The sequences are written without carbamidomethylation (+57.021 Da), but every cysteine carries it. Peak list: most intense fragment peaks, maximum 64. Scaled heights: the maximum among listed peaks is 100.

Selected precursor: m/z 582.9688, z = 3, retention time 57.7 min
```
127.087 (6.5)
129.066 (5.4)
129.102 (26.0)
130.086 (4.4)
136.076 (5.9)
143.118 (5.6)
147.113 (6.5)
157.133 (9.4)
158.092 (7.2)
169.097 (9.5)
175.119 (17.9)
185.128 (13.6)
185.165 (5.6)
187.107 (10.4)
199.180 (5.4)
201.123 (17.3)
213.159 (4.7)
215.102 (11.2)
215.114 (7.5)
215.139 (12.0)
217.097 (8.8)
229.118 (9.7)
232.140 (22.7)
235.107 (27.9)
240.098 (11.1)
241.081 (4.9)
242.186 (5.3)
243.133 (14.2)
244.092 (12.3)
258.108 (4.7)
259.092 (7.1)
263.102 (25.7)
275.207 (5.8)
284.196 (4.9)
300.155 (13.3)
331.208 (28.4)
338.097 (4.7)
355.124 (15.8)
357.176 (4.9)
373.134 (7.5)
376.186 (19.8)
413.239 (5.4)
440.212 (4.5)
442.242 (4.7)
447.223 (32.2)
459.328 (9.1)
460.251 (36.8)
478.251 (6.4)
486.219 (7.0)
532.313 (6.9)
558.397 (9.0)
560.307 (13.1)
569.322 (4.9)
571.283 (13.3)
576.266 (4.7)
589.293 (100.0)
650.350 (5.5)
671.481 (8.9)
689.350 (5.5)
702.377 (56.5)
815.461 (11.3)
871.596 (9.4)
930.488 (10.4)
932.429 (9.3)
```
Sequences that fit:
- FDIAIEQDLIEEVGR (prob. 0.99)
Intensity explained: 76%
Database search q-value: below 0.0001
Protein: Phenylalanine--tRNA ligase beta subunit (pheT, B6EN07)
Observed mass: 1745.885 Da
Order not shown by the fragments: F1-D2
Ion assignments: {"internal-IA-CO": 157.133, "y1-NH3": 158.092, "y1": 175.119, "internal-IA": 185.128, "internal-DI-CO": 201.123, "y2-NH3": 215.114, "internal-IE-CO": 215.139, "internal-DI": 229.118, "y2": 232.140, "a2": 235.107, "internal-EQ-H2O": 240.098, "internal-EE-H2O": 241.081, "internal-IE": 243.133, "internal-QD": 244.092, "internal-EQ": 258.108, "internal-EE": 259.092, "b2": 263.102, "internal-DIA": 300.155, "y3": 331.208, "internal-EQD-H2O": 355.124, "internal-QDL": 357.176, "internal-EQD": 373.134, "b3": 376.186, "internal-DIAI": 413.239, "y4-H2O": 442.242, "b4": 447.223, "y4": 460.251, "internal-IEQD": 486.219, "a5": 532.313, "b5": 560.307, "y5-H2O": 571.283, "y5": 589.293, "b6": 689.350, "y6": 702.377, "y7": 815.461, "y8": 930.488, "b8": 932.429}
Probable co-eluting peptide: VDFDGAQLKENLESLLVALKK, 4+, precursor 583.33. Ions: y1 147.113, b2 215.102, y2 275.207, y4 459.328, y5 558.397, y6 671.481, y8 871.596

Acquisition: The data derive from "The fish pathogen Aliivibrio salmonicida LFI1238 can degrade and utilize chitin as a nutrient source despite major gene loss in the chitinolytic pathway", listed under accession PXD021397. The sample comes from Aliivibrio salmonicida LFI1238. Sample details: strain: LFI1238; medium: minimal medium with 1% beta-chitin as sole carbon source; time: mid-exponential phase. The sample was digested using trypsin. The spectra come from Q Exactive, and fragmentation was by HCD.